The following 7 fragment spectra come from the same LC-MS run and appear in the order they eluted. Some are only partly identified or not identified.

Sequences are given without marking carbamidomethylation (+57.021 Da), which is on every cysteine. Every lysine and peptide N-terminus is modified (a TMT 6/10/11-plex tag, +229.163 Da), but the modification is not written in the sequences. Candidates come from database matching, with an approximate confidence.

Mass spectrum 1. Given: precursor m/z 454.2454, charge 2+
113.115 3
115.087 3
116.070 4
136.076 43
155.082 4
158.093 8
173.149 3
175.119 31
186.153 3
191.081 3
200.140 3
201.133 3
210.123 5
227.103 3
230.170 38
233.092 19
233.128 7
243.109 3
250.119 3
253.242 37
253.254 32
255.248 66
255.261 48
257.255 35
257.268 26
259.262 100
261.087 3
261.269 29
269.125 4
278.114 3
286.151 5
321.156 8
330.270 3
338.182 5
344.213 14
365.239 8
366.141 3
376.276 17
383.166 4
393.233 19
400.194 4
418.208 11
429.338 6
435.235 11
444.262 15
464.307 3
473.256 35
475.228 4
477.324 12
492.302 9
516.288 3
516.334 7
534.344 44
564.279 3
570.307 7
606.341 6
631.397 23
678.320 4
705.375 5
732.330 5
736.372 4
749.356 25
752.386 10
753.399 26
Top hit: no confident match

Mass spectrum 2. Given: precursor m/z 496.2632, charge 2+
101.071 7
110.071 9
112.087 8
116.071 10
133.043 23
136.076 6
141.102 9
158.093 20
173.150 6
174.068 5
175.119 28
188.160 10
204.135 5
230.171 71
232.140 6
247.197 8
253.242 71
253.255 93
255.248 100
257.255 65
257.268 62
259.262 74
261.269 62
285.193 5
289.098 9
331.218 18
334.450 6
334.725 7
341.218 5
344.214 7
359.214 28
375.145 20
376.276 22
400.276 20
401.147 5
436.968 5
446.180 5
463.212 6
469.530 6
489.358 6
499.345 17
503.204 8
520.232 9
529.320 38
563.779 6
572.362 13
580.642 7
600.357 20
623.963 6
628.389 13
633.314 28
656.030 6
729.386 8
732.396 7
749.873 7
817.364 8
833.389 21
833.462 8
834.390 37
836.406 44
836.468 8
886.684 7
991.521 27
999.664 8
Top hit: EIGACGR
Chance of being right: 90%
Interpreted peaks:
Imm-R-NH3 112.087
Imm-C(cam) 133.043
y1-NH3 158.093
y1 175.119
cleaved tag 230.171
y2 232.140
a1 331.218
b1 359.214
y3-NH3 375.145
y4-NH3 446.180
y4 463.212
y5-NH3 503.204
y5 520.232
b3 529.320
a4 572.362
b4 600.357
y6 633.314
prec 991.521

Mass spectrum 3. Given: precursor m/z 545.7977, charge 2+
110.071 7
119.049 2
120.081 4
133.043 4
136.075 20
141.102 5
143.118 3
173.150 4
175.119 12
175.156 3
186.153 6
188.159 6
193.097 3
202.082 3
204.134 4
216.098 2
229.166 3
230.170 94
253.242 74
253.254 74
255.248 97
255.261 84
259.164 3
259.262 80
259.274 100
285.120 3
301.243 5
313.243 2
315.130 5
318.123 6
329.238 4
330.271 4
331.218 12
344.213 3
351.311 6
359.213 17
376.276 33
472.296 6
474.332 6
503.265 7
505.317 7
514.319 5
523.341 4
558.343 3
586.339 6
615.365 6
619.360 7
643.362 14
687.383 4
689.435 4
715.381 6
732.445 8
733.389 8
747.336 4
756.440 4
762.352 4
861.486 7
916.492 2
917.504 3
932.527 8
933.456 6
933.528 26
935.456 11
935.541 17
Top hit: VQGELCR
Chance of being right: 60%
Interpreted peaks:
Imm-C(cam) 133.043
y1 175.119
cleaved tag 230.170
a1 301.243
y2-NH3 318.123
b1 329.238
b3 514.319
a4 615.365
b4 643.362
b5 756.440
y6 762.352

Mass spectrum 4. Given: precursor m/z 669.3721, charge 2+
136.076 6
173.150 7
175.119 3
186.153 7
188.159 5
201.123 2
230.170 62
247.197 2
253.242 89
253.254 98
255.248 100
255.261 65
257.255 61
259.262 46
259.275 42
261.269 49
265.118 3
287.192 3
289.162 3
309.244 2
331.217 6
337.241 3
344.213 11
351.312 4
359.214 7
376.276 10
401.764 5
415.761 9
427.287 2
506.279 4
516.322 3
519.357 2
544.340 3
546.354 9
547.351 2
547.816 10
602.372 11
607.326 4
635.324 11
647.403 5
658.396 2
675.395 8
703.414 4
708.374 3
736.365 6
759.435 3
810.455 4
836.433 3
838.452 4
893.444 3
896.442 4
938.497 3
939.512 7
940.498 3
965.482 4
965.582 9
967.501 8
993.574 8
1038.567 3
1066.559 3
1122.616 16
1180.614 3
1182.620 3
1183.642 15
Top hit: EFETPEK
Chance of being right: 25%
Interpreted peaks:
cleaved tag 230.170
a1 331.217
b1 359.214
y1 376.276
b2 506.279
y3 602.372
a3 607.326
b3 635.324
y4 703.414
a4 708.374
b4 736.365

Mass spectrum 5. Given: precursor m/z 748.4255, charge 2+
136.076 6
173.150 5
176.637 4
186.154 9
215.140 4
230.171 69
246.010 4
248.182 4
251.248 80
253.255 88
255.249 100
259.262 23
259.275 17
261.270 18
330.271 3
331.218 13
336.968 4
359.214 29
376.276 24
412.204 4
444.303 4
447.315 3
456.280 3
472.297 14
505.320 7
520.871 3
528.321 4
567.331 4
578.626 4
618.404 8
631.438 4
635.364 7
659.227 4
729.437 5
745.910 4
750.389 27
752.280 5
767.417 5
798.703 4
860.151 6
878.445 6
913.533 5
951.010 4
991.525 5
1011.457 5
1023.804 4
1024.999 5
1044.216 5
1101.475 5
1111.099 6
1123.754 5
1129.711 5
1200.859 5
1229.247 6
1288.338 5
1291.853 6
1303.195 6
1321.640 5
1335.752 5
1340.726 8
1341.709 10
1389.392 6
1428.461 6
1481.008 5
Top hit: EYLDQLEK
Chance of being right: 80%
Interpreted peaks:
Imm-Y 136.076
cleaved tag 230.171
a1 331.218
b1 359.214
y1 376.276
y2 505.320
y3 618.404
b3 635.364
y4-NH3 729.437
b4 750.389
b5 878.445
b6 991.525

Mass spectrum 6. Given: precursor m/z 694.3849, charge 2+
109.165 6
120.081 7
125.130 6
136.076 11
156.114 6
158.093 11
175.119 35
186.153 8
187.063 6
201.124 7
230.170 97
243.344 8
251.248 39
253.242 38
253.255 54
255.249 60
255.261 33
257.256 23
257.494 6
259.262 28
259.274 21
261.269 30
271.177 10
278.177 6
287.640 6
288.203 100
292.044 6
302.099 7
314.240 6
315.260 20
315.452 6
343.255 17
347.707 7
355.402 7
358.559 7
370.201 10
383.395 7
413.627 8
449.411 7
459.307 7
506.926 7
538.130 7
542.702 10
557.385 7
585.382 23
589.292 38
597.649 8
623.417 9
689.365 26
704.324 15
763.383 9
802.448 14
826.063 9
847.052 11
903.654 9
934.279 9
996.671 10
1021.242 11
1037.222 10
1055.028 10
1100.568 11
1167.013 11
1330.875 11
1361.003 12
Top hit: none found

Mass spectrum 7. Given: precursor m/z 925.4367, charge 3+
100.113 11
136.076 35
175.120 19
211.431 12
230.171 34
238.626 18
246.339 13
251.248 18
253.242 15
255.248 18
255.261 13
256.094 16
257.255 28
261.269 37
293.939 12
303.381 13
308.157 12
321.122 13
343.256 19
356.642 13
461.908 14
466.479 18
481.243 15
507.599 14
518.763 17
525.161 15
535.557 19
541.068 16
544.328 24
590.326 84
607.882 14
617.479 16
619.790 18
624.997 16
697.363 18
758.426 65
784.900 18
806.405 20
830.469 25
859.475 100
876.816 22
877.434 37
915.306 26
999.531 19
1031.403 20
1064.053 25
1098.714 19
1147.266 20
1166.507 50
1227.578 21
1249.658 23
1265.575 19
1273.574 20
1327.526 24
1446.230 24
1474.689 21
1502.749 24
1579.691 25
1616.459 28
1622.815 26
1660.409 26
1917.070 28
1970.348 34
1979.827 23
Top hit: no reliable match

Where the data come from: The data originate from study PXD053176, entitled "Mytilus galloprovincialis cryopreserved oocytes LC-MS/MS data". Sample species: Mytilus galloprovincialis. Recorded for this sample: material: oocytes; multiplexed conditions: seawater control, DMSO 1.5 M, ethylene glycol 1.5 M, each cryoprotectant with flash freezing or monitored slow freezing; fraction: 2. Proteins were subjected to digestion with trypsin. Instrument used: LTQ Orbitrap Elite.